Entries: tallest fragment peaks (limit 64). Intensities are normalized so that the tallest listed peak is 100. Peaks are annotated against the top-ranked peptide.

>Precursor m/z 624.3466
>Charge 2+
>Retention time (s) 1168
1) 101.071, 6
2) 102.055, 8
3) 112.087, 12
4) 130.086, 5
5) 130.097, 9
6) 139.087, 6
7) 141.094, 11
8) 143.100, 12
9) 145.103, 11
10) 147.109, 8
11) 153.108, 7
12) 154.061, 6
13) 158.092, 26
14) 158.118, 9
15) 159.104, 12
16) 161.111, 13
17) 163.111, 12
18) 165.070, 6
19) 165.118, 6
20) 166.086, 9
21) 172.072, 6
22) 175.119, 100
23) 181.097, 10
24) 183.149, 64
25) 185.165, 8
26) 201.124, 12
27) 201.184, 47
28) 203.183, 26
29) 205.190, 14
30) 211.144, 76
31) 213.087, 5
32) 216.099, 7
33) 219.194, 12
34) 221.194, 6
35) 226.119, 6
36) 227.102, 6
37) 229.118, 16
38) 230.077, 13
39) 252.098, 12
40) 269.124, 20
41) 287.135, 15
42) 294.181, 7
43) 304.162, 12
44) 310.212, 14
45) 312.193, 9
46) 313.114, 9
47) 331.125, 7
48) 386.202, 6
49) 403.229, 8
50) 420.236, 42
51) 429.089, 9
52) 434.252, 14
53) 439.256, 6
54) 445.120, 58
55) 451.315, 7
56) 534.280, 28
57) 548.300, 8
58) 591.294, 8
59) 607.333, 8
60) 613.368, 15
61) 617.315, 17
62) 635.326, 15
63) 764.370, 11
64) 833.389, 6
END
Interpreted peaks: 102.055 imm(E), 112.087 imm(R-NH3), 158.092 y1-NH3, 175.119 y1, 287.135 y2-NH3, 294.181 internal TPL-H2O, 304.162 y2, 310.212 internal PLV, 312.193 internal TPL, 386.202 y3-NH3, 403.229 y3, 420.236 b1, 439.256 internal PLVE, 534.280 b2, 607.333 a3, 613.368 y5, 617.315 b3-H2O, 635.326 b3
Top candidate: (itraq8)-DNTPLVER
Estimated probability: 0.99
Modifications: an iTRAQ 8-plex tag on the N-terminus
Chemical formula: C46[13C]7H90N15[15N]O18
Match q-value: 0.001
Protein: Signal recognition particle subunit SRP68 (Srp68, A0A8I6G2B2)
Observed mass: 1246.679 Da

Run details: Biological source: Rattus rattus. Experimental condition: material: INS-1E insulinoma cells; strain: INS-1E. Proteins were subjected to digestion with trypsin. Acquisition: HCD on LTQ Orbitrap Velos.